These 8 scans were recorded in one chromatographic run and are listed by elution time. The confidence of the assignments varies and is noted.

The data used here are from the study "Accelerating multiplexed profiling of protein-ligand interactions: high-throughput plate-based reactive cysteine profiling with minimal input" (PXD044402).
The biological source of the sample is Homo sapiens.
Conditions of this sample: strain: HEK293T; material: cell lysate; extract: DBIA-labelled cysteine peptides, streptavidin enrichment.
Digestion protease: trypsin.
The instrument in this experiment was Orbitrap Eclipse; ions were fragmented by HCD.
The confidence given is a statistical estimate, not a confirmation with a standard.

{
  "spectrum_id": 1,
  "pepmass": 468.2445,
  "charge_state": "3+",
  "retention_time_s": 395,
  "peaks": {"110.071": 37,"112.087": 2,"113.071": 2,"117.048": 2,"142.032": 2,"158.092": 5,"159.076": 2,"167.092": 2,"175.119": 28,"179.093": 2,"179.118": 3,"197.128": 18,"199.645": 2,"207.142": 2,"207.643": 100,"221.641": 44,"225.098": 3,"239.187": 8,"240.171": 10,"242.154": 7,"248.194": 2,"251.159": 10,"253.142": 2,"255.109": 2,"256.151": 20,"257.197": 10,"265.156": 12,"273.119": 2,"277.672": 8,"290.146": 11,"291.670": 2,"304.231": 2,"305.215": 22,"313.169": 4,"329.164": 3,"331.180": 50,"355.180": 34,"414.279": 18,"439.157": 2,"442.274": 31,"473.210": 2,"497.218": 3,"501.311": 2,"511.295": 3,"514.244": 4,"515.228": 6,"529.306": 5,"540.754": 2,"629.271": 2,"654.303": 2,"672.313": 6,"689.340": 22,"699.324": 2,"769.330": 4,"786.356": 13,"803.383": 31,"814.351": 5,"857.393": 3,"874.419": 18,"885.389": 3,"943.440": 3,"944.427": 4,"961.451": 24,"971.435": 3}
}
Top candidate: no reliable match

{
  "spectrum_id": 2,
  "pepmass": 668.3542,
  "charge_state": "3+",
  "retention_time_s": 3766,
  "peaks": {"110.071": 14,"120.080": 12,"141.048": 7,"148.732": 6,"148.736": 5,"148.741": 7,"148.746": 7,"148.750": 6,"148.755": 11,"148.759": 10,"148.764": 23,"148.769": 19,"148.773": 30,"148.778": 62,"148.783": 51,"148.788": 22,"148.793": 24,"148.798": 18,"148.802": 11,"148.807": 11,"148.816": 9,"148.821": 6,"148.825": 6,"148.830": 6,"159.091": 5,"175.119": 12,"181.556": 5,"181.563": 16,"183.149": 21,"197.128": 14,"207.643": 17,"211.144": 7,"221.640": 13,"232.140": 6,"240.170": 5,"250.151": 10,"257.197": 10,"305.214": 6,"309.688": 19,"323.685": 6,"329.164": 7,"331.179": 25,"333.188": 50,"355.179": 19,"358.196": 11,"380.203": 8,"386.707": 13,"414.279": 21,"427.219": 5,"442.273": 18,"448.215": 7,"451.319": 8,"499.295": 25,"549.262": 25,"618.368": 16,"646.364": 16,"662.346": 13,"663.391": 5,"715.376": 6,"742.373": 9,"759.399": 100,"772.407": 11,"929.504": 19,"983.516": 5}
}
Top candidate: unassigned

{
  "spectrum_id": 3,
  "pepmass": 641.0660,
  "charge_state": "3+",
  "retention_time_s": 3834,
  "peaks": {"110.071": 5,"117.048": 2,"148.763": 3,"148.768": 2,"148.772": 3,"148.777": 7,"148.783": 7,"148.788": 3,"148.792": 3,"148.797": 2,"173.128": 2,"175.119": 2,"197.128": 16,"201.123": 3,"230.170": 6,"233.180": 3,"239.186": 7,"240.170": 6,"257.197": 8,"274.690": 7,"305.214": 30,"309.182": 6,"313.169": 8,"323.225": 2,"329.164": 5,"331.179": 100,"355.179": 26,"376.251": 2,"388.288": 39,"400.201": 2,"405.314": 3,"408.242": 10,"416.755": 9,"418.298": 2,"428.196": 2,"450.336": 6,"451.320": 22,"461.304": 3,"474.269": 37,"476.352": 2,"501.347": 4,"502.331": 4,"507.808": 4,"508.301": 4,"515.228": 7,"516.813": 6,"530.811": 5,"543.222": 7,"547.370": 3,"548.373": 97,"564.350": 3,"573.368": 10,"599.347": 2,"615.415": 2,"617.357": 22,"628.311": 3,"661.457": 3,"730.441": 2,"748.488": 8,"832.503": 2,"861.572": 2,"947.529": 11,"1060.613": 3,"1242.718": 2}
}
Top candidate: ALLVGEHLNIIVTPK[TMTpro] (45%); else another sequence or form (55%)
Peaks accounted for: 110.07 -> Imm-H; 274.69 -> y2 2+; 305.21 -> tag ion; 408.24 -> b8-H2O 2+; 451.32 -> y1; 474.27 -> b9 2+; 530.81 -> b10 2+; 548.37 -> y2; 748.49 -> y4; 861.57 -> y5; 947.53 -> b9; 1060.61 -> b10

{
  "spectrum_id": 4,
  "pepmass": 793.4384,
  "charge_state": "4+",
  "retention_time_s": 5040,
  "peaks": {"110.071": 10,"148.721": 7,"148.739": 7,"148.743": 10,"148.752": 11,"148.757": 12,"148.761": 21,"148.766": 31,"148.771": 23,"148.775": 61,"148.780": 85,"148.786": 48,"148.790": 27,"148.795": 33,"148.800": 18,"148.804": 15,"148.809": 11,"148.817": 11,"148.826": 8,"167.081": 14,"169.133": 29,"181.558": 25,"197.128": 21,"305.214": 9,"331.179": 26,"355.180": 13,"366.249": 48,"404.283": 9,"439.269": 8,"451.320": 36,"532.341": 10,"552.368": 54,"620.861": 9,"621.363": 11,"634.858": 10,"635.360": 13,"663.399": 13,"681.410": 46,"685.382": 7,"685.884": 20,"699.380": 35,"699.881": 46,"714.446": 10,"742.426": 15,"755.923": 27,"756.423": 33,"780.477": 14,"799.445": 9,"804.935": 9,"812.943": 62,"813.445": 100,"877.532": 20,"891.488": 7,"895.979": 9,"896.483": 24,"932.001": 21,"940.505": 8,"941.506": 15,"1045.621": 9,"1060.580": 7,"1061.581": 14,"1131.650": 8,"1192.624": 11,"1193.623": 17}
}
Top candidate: [TMTpro]-LNEAAAGLNQAATELVQASRGTPQDLAR with an M+1 precursor (20%); else [TMTpro]-QPEAGPGVSLSSPINVQRIRSTSLESR with an M+1 precursor (5%); else another sequence or form (75%)
Another sequence also explains some of the peaks.
Peaks accounted for (first sequence): 305.21 -> tag ion; 532.34 -> b2; 699.38 -> y6; 699.88 -> y13 2+; 756.42 -> y14 2+; 813.45 -> y24 3+

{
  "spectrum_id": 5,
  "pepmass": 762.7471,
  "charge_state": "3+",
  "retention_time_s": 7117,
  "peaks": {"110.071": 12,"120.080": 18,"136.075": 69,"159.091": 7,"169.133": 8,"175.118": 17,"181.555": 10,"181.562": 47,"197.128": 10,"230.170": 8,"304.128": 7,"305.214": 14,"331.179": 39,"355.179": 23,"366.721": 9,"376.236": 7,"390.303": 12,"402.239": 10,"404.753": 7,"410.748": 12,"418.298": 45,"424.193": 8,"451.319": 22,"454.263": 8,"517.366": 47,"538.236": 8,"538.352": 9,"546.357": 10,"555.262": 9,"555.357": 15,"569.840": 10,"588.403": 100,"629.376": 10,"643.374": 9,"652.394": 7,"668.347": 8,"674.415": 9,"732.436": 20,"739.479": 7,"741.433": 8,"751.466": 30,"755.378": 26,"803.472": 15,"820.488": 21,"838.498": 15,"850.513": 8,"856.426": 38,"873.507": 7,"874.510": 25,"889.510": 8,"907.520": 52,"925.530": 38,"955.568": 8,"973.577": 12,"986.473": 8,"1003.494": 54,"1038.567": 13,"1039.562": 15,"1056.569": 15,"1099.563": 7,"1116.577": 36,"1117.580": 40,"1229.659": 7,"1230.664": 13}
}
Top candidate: [TMTpro]-IVAYSSMILFTSLNHER with an M+1 precursor (99%)
Molecular formula: C97[13C]7H166N24[15N]2O29S
Peaks accounted for: 110.07 -> Imm-H; 120.08 -> Imm-F; 136.08 -> Imm-Y; 175.12 -> y1; 305.21 -> tag ion; 390.30 -> a1; 418.30 -> b1; 424.19 -> y3-NH3; 517.37 -> b2; 538.24 -> y4-NH3; 555.26 -> y4; 588.40 -> b3; 668.35 -> y5; 751.47 -> b4; 755.38 -> y6; 820.49 -> b5-H2O; 838.50 -> b5; 856.43 -> y7; 907.52 -> b6-H2O; 925.53 -> b6; 986.47 -> y8-NH3; 1003.49 -> y8; 1038.57 -> b7-H2O; 1039.56 -> b7-H2O isotope; 1056.57 -> b7; 1116.58 -> y9; 1117.58 -> y9 isotope; 1229.66 -> y10; 1230.66 -> y10 isotope

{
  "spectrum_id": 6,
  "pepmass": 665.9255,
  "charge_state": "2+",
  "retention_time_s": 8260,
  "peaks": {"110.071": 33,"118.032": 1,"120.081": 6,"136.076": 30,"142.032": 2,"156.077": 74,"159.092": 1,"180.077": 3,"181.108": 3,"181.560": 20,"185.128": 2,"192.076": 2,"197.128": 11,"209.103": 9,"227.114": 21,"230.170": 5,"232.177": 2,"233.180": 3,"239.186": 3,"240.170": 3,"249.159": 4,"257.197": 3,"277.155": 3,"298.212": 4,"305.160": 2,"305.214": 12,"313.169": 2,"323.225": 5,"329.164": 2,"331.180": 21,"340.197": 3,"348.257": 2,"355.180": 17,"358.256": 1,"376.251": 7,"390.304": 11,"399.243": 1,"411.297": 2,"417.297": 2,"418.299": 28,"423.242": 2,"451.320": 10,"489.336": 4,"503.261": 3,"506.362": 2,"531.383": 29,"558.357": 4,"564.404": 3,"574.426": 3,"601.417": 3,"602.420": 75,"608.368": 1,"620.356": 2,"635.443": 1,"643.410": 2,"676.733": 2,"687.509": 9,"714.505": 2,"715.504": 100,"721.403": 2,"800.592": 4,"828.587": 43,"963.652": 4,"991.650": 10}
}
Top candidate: [TMTpro]-LLALIYLAH (99%)
Molecular formula: C59[13C]7H108N12[15N]2O14
Specificity: one end was not made by the enzyme
Peaks accounted for: 110.07 -> Imm-H; 136.08 -> Imm-Y; 156.08 -> y1; 185.13 -> internal LA; 209.10 -> y2-H2O; 227.11 -> y2; 249.16 -> internal IY-CO; 277.16 -> internal IY; 298.21 -> internal LAL; 305.21 -> tag ion; 340.20 -> y3; 390.30 -> a1; 411.30 -> internal LALI; 418.30 -> b1; 503.26 -> y4; 531.38 -> b2; 574.43 -> a3; 602.42 -> b3; 687.51 -> a4; 715.50 -> b4; 800.59 -> a5; 828.59 -> b5; 963.65 -> a6; 991.65 -> b6

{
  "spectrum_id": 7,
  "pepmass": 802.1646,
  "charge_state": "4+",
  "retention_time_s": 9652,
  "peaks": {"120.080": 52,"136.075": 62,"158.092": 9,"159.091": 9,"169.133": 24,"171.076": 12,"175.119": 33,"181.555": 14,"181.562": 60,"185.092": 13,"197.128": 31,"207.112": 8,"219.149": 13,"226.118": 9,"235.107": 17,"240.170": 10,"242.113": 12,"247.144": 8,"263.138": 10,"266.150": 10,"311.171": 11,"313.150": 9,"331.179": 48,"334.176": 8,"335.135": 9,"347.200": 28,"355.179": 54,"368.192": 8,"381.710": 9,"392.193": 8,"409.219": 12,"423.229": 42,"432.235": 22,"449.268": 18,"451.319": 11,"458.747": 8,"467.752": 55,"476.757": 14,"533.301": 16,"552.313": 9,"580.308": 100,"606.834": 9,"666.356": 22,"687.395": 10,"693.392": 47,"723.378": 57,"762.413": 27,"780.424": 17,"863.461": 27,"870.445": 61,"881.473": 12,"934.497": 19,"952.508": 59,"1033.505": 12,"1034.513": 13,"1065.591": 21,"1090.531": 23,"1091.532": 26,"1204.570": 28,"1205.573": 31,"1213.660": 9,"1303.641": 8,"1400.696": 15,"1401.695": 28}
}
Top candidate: [TMTpro]-GSMLSTAIFVYAATSPVNGYFGGSLYAR with an M+1 precursor (99%)
Molecular formula: C141[13C]7H223N33[15N]2O42S
Peaks accounted for: 120.08 -> Imm-F; 136.08 -> Imm-Y; 158.09 -> y1-NH3; 169.13 -> internal PV-CO; 175.12 -> y1; 185.09 -> internal SP; 197.13 -> internal PV; 207.11 -> internal YA-CO; 219.15 -> internal FV-CO; 235.11 -> internal YA; 247.14 -> internal FV; 263.14 -> internal VY; 311.17 -> internal PVN; 334.18 -> internal VYA; 335.14 -> internal NGY; 368.19 -> internal PVNG; 392.19 -> y3-NH3; 409.22 -> y3; 449.27 -> b2; 552.31 -> a3; 580.31 -> b3; 666.36 -> y6; 693.39 -> b4; 723.38 -> y7; 762.41 -> b5-H2O; 780.42 -> b5; 863.46 -> b6-H2O; 870.45 -> y8; 881.47 -> b6; 934.50 -> b7-H2O; 952.51 -> b7; 1033.51 -> y9; 1034.51 -> y9 isotope; 1065.59 -> b8; 1090.53 -> y10; 1091.53 -> y10 isotope; 1204.57 -> y11; 1205.57 -> y11 isotope; 1303.64 -> y12; 1400.70 -> y13; 1401.70 -> y13 isotope

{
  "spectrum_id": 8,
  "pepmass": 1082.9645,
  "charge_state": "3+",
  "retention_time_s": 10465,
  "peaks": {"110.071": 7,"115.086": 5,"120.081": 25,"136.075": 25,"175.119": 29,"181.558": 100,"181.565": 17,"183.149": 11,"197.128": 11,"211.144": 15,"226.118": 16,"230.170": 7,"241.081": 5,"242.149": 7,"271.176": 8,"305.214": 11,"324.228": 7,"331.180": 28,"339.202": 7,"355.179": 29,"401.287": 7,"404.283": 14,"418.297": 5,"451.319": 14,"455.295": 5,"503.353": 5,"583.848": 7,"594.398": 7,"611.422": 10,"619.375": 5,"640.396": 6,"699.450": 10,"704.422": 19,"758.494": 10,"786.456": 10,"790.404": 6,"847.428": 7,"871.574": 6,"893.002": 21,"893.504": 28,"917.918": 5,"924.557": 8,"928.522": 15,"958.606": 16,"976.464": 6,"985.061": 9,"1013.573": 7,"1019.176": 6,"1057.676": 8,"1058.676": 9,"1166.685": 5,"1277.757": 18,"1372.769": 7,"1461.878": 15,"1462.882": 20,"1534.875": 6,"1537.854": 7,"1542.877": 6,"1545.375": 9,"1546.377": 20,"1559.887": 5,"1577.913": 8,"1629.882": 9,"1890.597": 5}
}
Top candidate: [TMTpro]-VVGRPQPQLQYVDALGYVSLFPLLLR with an M+1 precursor (99%)
Molecular formula: C147[13C]7H246N36[15N]2O38
Peaks accounted for: 120.08 -> Imm-F; 136.08 -> Imm-Y; 175.12 -> y1; 242.15 -> internal ALG; 271.18 -> y2-NH3; 305.21 -> tag ion; 324.23 -> internal PLL; 339.20 -> internal PQL; 401.29 -> y3; 404.28 -> b1; 503.35 -> b2; 583.85 -> b8 2+; 594.40 -> y5-NH3; 611.42 -> y5; 640.40 -> b9 2+; 699.45 -> b4-NH3; 704.42 -> b10 2+; 758.49 -> y6; 871.57 -> y7; 893.00 -> b13 2+; 893.50 -> b13 2+ isotope; 924.56 -> b6-NH3; 928.52 -> b14 2+; 958.61 -> y8; 985.06 -> b15 2+; 1013.57 -> b16 2+; 1057.68 -> y9; 1058.68 -> y9 isotope; 1166.69 -> b8; 1277.76 -> y11; 1461.88 -> y13; 1462.88 -> y13 isotope; 1559.89 -> y14-NH3